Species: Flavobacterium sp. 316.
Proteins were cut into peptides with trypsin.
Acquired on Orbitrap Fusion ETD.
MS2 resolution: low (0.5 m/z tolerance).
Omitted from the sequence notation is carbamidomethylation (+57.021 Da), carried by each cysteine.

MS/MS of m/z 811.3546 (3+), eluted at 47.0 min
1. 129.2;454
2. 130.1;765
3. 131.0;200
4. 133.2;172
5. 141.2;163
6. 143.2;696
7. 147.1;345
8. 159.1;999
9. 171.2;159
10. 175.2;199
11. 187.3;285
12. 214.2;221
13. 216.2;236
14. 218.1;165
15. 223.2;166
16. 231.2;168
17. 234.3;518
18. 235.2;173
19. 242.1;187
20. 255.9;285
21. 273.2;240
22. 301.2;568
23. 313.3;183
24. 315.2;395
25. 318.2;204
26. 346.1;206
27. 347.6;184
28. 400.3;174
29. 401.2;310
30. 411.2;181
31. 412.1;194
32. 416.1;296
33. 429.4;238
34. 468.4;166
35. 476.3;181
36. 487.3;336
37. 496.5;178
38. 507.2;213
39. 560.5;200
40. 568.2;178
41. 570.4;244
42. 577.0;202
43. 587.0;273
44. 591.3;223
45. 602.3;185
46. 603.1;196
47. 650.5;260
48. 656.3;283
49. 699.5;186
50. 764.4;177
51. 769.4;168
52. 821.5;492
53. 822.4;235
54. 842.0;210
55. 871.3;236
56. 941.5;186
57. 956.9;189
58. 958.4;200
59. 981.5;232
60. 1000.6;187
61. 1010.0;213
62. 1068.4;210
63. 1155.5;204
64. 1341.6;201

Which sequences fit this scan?
#1 GLM(ox)TWSVNWDASSCGNSSELSK (0.99)

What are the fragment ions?
y1-H2O 129.2, y1-NH3 130.1, a2 143.2, y1 147.1, W immonium 159.1, b2 171.2, y2-H2O 216.2, y2 234.3, b3 318.2, b4-H2O 401.2, y4 476.3, y6 650.5, y7 or y14++ 764.4, y8 821.5, y8 13C 822.4, y16++ 871.3, y9 981.5, y10 1068.4, y11 1155.5, y13 1341.6

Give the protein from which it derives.
chitinase (NU08_0560, A0A444W5N3, Flavobacterium anhuiense), residues 1453 to 1474; number of other genes with the same peptide: 2.

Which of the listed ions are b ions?
b2 and b3.